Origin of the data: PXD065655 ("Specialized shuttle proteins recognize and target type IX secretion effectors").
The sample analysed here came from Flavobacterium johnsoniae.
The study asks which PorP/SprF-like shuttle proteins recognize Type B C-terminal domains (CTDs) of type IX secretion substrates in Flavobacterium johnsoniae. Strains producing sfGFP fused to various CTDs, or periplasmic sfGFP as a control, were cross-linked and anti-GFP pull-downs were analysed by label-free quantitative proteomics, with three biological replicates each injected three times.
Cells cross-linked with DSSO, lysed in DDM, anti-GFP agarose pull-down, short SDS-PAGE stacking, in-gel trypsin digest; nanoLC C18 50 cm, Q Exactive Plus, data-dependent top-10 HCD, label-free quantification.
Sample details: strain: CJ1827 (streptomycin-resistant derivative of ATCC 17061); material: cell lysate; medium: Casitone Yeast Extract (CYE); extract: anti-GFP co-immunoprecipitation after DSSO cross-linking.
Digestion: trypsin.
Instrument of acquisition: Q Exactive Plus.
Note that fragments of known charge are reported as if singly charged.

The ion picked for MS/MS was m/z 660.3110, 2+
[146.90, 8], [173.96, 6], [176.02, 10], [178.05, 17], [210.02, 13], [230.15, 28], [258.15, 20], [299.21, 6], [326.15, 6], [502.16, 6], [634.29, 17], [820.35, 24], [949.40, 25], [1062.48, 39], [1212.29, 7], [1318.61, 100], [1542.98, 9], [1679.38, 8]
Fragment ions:
a2 230.15
b2 258.15
y8 1062.48
First choice: KEYWAHTDNR (prob. 60%)